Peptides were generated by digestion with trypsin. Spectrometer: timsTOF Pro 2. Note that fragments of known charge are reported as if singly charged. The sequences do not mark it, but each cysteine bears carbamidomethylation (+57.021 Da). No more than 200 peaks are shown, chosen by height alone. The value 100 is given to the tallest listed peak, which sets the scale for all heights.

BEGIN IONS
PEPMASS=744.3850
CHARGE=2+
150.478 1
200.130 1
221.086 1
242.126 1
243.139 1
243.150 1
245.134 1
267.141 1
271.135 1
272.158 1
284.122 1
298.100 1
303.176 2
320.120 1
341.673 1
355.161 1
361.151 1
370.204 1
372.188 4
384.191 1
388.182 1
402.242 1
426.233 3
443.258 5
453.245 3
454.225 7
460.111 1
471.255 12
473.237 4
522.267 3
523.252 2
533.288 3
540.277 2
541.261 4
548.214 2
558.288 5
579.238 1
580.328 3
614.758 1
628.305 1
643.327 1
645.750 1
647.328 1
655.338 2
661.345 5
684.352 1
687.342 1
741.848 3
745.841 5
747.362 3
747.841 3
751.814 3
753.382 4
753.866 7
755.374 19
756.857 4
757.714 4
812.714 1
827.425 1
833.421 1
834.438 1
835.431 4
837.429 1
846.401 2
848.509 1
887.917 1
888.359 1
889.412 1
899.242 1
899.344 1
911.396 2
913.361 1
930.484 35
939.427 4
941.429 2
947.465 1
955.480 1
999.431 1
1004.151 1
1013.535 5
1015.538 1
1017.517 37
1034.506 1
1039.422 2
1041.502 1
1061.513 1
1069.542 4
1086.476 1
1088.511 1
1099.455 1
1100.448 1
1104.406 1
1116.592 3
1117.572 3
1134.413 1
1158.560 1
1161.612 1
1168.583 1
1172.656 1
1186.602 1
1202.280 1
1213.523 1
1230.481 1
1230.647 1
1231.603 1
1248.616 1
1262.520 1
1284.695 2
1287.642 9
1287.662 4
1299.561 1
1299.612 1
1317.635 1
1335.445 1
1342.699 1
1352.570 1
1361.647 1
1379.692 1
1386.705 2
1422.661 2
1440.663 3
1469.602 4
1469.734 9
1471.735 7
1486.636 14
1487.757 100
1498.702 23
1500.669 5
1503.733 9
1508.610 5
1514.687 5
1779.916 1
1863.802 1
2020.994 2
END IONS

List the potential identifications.
- TVGNVSPTAQMVQR - 0.99

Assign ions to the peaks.
303.18 y2 +QR, 402.24 y3 +V, 533.29 y4 +M, 661.35 y5 +Q, 833.42 y7 +TA, 930.48 y8 +P, 1017.52 y9 +S, 1116.59 y10 +V, 1230.65 y11 +N, 1287.64 y12 +G, 1386.71 y13 +V, 372.19 b4, 471.26 b5 +V, 558.29 b6 +S, 655.34 b7 +P, 827.43 b9 +TA, 955.48 b10 +Q, 355.16 b4-NH3, 453.25 b5-H2O, 454.23 b5-NH3, 540.28 b6-H2O, 541.26 b6-NH3, 1168.58 b12-NH3, 443.26 a5, 1487.76 precursor

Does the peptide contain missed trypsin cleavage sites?
Missed sites: 0.

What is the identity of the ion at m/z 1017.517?
The signal at m/z 1017.517 is annotated y9: the last 9 residues (SPTAQMVQR), charge 1+.

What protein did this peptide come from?
RNA-binding protein 7 (Rbm7, Q9CQT2), residues 120 to 133.